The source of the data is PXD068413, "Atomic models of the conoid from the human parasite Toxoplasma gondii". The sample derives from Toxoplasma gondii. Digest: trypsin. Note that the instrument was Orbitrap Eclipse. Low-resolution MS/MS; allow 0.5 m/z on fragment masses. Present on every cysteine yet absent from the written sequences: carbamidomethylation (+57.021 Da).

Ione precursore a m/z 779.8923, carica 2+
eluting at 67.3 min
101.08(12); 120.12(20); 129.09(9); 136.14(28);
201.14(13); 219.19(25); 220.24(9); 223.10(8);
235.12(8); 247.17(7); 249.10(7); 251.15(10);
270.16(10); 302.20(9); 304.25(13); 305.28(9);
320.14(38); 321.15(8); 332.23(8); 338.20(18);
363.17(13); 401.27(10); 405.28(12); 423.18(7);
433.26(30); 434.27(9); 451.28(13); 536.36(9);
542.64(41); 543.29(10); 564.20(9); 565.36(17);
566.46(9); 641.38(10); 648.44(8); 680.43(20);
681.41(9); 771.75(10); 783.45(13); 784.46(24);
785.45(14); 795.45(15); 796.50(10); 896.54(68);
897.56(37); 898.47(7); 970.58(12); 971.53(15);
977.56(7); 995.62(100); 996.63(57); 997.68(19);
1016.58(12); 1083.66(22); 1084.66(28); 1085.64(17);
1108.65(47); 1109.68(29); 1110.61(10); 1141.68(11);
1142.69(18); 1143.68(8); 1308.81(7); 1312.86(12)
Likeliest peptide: YSSLIVTDDNLYR, 0.99
PTMs: none
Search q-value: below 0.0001
From protein: Uncharacterized protein (TGME49_209490, S8F8V2)
Residues: 423-435
Taxon: Toxoplasma gondii
Measured neutral mass: 1557.770 Da
Stretches of unproven order: Y1-S2, S3-L4, N10-R13
Fragment matches: 223.10 a2+; 251.15 b2+; 320.14 b3-H2O+ or y2-H2O+; 338.20 b3+ or y2+; 423.18 a4+; 433.26 b4-H2O+ or y3-H2O+; 451.28 b4+ or y3+; 536.36 a5+; 565.36 y4+; 680.43 y5+; 681.41 y5+ isotope; 795.45 y6+; 796.50 y6+ isotope; 896.54 y7+; 897.56 y7+ isotope; 977.56 y8-H2O+; 995.62 y8+; 996.63 y8+ isotope; 1108.65 y9+; 1109.68 y9+ isotope; 1308.81 y11+